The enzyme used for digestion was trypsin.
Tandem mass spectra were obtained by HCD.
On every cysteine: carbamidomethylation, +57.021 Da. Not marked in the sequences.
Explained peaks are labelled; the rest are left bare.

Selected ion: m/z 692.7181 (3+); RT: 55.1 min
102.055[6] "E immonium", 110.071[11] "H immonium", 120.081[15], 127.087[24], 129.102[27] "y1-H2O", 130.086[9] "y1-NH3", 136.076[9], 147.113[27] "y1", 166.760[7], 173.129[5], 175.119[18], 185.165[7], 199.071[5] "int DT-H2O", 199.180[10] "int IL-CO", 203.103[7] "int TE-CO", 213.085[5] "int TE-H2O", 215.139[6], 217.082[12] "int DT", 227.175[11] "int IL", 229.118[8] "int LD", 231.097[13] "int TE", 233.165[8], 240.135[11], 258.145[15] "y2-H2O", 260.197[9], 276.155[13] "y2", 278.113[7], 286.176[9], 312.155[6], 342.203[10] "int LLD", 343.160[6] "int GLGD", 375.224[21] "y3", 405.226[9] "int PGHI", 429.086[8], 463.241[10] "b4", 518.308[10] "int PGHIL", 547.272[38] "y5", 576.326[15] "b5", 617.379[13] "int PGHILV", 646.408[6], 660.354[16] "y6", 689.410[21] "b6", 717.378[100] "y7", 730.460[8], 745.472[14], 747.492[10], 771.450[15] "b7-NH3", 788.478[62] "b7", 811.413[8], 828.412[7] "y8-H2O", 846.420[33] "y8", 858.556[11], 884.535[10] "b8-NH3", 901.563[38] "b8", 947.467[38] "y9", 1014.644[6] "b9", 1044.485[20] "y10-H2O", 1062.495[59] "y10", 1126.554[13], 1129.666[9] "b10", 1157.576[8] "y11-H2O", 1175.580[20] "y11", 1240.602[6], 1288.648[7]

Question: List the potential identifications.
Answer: (+43.01)-KPGHILVLLDTEGLGDVEK (98%)

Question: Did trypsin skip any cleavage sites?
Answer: No.